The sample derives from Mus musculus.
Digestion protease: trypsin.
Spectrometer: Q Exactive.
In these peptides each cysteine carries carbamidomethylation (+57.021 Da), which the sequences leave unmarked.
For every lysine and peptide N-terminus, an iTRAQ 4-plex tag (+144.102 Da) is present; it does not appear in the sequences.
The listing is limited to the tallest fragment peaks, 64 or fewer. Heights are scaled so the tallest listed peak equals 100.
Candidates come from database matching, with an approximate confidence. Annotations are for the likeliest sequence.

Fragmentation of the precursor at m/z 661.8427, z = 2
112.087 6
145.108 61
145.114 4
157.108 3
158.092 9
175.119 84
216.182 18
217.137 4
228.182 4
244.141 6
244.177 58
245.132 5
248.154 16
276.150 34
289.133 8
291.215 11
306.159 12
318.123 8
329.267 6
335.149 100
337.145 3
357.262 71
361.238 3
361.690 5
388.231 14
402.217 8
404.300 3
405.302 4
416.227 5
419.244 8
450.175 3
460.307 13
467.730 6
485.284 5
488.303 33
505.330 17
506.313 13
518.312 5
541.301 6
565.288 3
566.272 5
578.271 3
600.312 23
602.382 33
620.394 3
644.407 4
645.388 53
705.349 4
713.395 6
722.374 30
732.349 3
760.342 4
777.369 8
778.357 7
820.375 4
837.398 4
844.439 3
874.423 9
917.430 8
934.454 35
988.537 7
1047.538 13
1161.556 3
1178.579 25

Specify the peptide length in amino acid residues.
The peptide has 8 residues.

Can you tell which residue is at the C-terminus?
R, that is, arginine.

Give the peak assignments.
m/z 175.12: y1 +R
m/z 335.15: y2 +C
m/z 450.18: y3 +D
m/z 722.37: y4 +K
m/z 361.69: y4++
m/z 837.40: y5 +D
m/z 934.45: y6 +P
m/z 467.73: y6++
m/z 1047.54: y7 +L
m/z 276.15: b1 +M
m/z 988.54: b6
m/z 157.11: y1-H2O
m/z 158.09: y1-NH3
m/z 318.12: y2-NH3
m/z 705.35: y4-NH3
m/z 820.38: y5-NH3
m/z 917.43: y6-NH3
m/z 566.27: b7-NH3++
m/z 248.15: a1
m/z 361.24: a2
m/z 485.28: internal PDK
m/z 600.31: internal PDKD
m/z 760.34: internal PDKDC
m/z 112.09: Imm-R-NH3
m/z 145.11: cleaved tag

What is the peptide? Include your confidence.
1. MLPDKDCR (99%)

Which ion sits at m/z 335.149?
At m/z 335.149: y2, corresponding to the last 2 residues (CR), charge 1+.

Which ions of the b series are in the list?
b1 and b6.

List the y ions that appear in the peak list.
y1, y2, y3, y4, y5, y6 and y7.